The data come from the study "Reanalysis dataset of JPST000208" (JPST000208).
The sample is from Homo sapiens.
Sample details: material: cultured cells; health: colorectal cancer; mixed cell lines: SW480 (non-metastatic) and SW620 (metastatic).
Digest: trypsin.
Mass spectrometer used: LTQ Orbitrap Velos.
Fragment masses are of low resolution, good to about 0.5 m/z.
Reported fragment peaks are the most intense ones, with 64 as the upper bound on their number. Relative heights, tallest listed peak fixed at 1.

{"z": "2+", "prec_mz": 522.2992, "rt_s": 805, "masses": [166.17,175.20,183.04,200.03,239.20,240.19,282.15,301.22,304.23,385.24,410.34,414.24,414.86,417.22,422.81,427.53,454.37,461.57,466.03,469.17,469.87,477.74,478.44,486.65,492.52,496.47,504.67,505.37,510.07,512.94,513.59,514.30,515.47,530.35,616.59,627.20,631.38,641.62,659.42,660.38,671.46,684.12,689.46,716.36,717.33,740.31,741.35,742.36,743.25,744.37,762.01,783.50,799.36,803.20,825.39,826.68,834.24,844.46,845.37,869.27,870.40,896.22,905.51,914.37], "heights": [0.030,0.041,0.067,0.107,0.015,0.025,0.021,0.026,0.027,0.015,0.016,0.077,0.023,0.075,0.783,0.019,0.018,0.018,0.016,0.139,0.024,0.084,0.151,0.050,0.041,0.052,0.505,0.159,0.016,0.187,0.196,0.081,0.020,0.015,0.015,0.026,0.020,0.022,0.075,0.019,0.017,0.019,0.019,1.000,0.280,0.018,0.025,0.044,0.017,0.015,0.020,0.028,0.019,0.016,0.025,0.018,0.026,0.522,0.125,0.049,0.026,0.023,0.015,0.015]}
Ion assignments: 175.20 [y1]; 304.23 [y2]; 417.22 [y3]; 659.42 [y5]; 716.36 [y6]; 844.46 [y7]; 422.81 [y7²⁺]; 200.03 [b2]; 514.30 [b5]; 627.20 [b6]; 869.27 [b8]; 477.74 [y8-H2O²⁺]; 183.04 [b2-NH3]; 513.59 [precursor-H2O²⁺]; 515.47 [b5+i]; 660.38 [y5+i]; 717.33 [y6+i]; 845.37 [y7+i]; 870.40 [b8+i]
Peptide: AQKGELLER, near certain
Modifications: none
Molecular formula: C44H78N14O15
Error: +6.5 ppm
Species: Homo sapiens
Neutral mass: 1042.584 Da
Order not fixed by the main ion series: A1-Q2